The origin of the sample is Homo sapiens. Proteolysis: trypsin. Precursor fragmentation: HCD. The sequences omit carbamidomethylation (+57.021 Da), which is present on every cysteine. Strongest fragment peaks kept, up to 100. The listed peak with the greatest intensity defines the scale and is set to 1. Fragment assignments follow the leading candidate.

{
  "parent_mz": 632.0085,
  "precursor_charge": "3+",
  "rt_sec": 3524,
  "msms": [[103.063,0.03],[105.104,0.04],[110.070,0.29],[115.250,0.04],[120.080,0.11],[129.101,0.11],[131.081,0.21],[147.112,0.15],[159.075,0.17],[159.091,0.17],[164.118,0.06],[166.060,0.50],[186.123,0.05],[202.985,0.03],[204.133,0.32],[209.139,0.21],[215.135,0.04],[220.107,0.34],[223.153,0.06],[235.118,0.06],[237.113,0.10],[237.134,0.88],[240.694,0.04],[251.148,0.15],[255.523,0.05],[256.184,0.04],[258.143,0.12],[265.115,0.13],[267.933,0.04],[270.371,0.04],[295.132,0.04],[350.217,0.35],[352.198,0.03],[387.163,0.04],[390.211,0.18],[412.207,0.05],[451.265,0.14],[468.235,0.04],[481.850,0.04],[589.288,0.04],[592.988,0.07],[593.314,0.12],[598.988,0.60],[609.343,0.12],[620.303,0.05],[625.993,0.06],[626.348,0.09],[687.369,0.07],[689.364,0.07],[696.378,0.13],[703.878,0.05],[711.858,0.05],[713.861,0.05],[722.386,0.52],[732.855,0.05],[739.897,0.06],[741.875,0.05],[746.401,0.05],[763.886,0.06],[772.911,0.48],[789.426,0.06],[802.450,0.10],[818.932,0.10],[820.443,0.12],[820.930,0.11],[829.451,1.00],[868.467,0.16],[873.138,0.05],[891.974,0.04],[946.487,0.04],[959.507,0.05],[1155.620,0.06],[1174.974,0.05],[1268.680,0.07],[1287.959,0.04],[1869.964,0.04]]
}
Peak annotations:
147.112,y1 +K
204.133,y2 +G
390.211,y3 +W
689.364,y6 +N(+0.98)AL
722.386,y13²⁺
772.911,y14²⁺ +T
829.451,y15²⁺ +L
237.134,b2 +VH
350.217,b3 +L
451.265,b4 +T
129.101,y1-H2O
186.123,y2-H2O
713.861,y13-NH3²⁺
763.886,y14-H2O²⁺
820.443,y15-H2O²⁺
820.930,y15-NH3²⁺
687.369,b13-H2O²⁺
209.139,a2
625.993,precursor-H2O³⁺
251.148,int. HL
258.143,int. EK
352.198,int. HLT
110.070,Imm-H
159.091,Imm-W
Likeliest peptide: VHLTPEEKTAVN(+0.98)ALWGK, strong
Modifications: deamidation on N12
Calculated mass: 1892.9996 Da
Mass error: +2.1 ppm
Explained intensity: 55%
From protein: Hemoglobin subunit delta (HBD, P02042)
Protein positions: 2-18
Protein's organism: Homo sapiens
Neutral mass: 1893.004 Da